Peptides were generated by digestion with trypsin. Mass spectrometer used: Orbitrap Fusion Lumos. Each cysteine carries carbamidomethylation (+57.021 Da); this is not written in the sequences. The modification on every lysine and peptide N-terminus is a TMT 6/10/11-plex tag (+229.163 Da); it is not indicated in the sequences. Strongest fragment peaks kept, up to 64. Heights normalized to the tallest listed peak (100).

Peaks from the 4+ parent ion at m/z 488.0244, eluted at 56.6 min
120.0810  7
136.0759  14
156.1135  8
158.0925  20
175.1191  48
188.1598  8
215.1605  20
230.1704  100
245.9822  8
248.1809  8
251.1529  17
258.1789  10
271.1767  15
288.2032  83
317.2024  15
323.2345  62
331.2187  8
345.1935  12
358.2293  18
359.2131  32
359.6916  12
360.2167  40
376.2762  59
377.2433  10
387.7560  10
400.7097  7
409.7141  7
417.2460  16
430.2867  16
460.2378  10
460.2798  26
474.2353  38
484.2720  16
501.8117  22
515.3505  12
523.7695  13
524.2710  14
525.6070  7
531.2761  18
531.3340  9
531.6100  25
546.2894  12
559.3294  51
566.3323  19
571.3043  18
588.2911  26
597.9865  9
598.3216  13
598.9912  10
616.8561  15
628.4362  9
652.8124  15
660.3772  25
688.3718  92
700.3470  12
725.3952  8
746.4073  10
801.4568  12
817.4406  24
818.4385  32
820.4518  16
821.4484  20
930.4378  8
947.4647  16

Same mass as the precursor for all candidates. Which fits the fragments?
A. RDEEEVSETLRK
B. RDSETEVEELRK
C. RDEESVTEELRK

It's B: RDSETEVEELRK. Count the b and y ions that match: 6 for A, 13 for B and 8 for C.

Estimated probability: 0.98
Explained peaks: 376.2762 = y1+ | 323.2345 = y3++ | 387.7560 = y4++ | 501.8117 = y6++ | 566.3323 = y7++ | 616.8561 = y8++ | 251.1529 = b2++ | 409.7141 = b5++ | 947.4647 = b6+ | 474.2353 = b6++ | 523.7695 = b7++ | 588.2911 = b8++ | 652.8124 = b9++ | 515.3505 = y2-NH3+ | 258.1789 = y2-NH3++ | 628.4362 = y3-NH3+ | 484.2720 = b2-NH3+ | 571.3043 = b3-NH3+ | 700.3470 = b4-NH3+ | 400.7097 = b5-H2O++ | 930.4378 = b6-NH3+ | 230.1704 = intact tag | 524.2710 = b7++ isotope